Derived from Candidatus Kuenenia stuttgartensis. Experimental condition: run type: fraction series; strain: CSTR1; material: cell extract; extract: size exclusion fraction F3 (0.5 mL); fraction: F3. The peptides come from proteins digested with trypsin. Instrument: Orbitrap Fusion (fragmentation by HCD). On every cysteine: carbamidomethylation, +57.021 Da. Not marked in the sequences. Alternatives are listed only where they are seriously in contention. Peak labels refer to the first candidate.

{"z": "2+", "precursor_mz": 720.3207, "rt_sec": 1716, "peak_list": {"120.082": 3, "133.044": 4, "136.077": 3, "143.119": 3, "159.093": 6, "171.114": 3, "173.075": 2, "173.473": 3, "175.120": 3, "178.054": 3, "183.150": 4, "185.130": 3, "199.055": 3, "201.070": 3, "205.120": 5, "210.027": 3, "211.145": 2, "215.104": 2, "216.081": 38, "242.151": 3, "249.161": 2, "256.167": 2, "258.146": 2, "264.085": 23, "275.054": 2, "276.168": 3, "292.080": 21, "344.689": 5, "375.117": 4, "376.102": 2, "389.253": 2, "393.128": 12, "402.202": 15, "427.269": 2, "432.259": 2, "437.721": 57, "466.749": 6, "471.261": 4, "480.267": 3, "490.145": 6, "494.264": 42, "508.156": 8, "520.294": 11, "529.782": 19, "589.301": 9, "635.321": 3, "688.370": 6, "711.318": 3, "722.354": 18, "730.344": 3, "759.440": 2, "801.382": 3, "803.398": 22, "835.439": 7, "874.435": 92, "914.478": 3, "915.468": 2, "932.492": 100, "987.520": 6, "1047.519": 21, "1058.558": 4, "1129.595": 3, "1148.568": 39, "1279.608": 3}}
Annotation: 175.12 (y1 +R), 276.17 (y2 +T), 389.25 (y3 +L), 520.29 (y4 +M), 635.32 (y5 +D), 722.35 (y6 +S), 835.44 (y7 +I), 932.49 (y8 +P), 466.75 (y8^2), 1047.52 (y9 +D), 1148.57 (y10 +T), 1279.61 (y11 +M), 292.08 (b2 +CM), 393.13 (b3 +T), 508.16 (b4 +D), 914.48 (y8-H2O), 915.47 (y8-NH3), 375.12 (b3-H2O), 490.15 (b4-H2O), 133.04 (a1), 264.09 (a2), 711.32 (prec-H2O^2), 183.15 (internal-PI-CO), 211.15 (internal-PI)
Leading candidate: CMTDPISDMLTR (confidence 99%)
Modifications: only the fixed ones; Theoretical neutral mass: 1438.6255 Da; Precursor mass error: +1.0 ppm; Matched intensity: 44%; Cleavages seen: 11 of 11; Residues whose order the peaks leave open: none